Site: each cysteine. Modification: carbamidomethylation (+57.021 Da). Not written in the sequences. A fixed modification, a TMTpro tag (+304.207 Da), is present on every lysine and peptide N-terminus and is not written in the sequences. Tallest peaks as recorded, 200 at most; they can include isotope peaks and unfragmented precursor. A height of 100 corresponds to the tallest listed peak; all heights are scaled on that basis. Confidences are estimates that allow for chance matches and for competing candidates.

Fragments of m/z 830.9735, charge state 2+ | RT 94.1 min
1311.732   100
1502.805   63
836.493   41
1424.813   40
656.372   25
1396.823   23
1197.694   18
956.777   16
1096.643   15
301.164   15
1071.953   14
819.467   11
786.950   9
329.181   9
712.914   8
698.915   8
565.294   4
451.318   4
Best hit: RFLDFITNIFA (99%)
Modifications: only the fixed ones
Precursor mass error: +0.9 ppm
Intensity explained: 70%
Backbone bonds with an ion: 5 of 10
Protein match: Phosphatidylinositol 5-phosphate 4-kinase type-2 gamma (PIP4K2C, Q8TBX8)
Position in protein: 411-421
Taxon: Homo sapiens
Interpreted peaks: int. ITN 329.181, y5 565.294, b8++ 656.372, b9++ 712.914, b4-NH3 819.467, b4 836.493, b6 1096.643, b7 1197.694, b8 1311.732, a9 1396.823, b9 1424.813

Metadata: Biological source: Homo sapiens. The study asks how cancer-associated fibroblasts make EML4-ALK-driven non-small cell lung cancer cells resistant to ALK kinase inhibitors. Cell-type-specific labelling with amino acid precursors (CTAP) was combined with TMTpro 16-plex expression proteomics to compare cancer cells in monoculture and in coculture with fibroblasts, treated with vehicle (DMSO) or an ALK inhibitor, with 4 replicates each. All runs here are high-pH fractions of one multiplexed pool. Sample conditions: run type: fraction series; extract: whole proteome (no phospho-enrichment); tmt channels: vehicle (DMSO) or ALK inhibitor (AL1), monoculture or coculture with fibroblasts, 4 replicates each; fraction: 18. enzyme=trypsin. Instrument for these spectra: Q Exactive.